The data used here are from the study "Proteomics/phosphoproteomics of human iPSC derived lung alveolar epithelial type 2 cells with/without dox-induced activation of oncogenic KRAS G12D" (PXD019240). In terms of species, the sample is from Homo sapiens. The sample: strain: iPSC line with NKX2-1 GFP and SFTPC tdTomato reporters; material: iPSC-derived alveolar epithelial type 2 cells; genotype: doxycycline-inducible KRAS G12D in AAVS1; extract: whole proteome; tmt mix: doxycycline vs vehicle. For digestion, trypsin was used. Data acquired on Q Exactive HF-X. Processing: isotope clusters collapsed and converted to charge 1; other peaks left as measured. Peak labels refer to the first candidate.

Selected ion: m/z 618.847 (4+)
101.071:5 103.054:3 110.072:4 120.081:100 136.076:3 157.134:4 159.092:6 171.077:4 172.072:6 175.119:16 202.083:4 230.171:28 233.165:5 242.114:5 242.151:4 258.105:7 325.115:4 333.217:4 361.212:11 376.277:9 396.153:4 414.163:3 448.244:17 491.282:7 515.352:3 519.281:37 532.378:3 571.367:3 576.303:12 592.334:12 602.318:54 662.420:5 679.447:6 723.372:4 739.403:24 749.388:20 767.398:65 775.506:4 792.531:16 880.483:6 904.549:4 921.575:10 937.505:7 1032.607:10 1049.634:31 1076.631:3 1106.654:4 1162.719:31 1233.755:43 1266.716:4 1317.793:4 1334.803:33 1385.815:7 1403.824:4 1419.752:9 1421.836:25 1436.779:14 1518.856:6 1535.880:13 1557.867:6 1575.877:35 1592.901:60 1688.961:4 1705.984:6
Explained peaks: 175.12 is y1 | 532.38 is y2 | 679.45 is y3 | 792.53 is y4 | 921.58 is y5 | 1049.63 is y6 | 1162.72 is y7 | 1233.76 is y8 | 1334.80 is y9 | 1421.84 is y10 | 1535.88 is y11 | 1592.90 is y12 | 1705.98 is y13 | 361.21 is b1 | 448.24 is b2 | 519.28 is b3 | 767.40 is b5 | 880.48 is b6 | 937.51 is b7 | 515.35 is y2-NH3 | 662.42 is y3-NH3 | 775.51 is y4-NH3 | 904.55 is y5-NH3 | 1032.61 is y6-NH3 | 1403.82 is y10-H2O | 1518.86 is y11-NH3 | 1575.88 is y12-NH3 | 1688.96 is y13-NH3 | 602.32 is b4-H2O | 749.39 is b5-H2O | 333.22 is a1 | 491.28 is a3 | 739.40 is a5 | 172.07 is GN internal | 202.08 is NS internal | 242.15 is IQ internal | 101.07 is Imm-Q | 120.08 is Imm-F | 230.17 is whole tag
ID: (tmt)-MSATFIGNSTAIQELFK(tmt)R - strong, 95%
Mods: a TMT 6/10/11-plex tag on the N-terminus and a TMT 6/10/11-plex tag on K17; Calculated mass: 2471.3612 Da; Matched intensity: 84%; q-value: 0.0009; Observed mass: 2471.359 Da; Order not fixed by the main ion series: T4-F5